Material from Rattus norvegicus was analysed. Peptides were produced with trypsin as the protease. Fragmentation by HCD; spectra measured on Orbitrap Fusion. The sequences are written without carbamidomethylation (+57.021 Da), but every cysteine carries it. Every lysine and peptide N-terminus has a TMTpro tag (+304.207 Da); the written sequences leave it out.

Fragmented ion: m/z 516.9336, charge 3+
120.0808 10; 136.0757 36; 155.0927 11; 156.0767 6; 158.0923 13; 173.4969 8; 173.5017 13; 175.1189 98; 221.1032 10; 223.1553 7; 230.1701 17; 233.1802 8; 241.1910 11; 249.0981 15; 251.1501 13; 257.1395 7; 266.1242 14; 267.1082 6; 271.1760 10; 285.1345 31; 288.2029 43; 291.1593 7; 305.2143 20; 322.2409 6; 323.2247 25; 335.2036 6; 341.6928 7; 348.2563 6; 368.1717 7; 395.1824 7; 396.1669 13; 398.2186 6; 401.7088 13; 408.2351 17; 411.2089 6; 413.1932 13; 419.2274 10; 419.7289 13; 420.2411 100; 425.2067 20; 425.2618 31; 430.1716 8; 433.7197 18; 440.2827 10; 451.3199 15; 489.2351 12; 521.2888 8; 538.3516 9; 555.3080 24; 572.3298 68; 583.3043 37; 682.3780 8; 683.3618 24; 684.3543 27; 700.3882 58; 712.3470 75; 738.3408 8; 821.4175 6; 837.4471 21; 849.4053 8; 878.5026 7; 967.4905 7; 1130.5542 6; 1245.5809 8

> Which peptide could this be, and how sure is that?
DYEHQFHLR 99%

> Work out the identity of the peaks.
175.1189	y1
288.2029	y2
425.2618	y3
572.3298	y4
700.3882	y5
837.4471	y6
419.2274	y6^2
420.2411	b1
583.3043	b2
712.3470	b3
849.4053	b4
425.2067	b4^2
489.2351	b5^2
158.0923	y1-NH3
271.1760	y2-NH3
408.2351	y3-NH3
683.3618	y5-NH3
555.3080	a2
684.3543	a3
223.1553	internal-HL-CO
249.0981	internal-EH-H2O
251.1501	internal-HL
257.1395	internal-FH-CO
266.1242	internal-HQ
267.1082	internal-EH
285.1345	internal-FH
398.2186	internal-FHL
413.1932	internal-HQF
430.1716	internal-YEH
120.0808	Imm-F
136.0757	Imm-Y
305.2143	tag ion

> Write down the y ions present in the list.
y1, y2, y3, y4, y5 and y6.

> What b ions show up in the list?
b1, b2, b3, b4 and b5.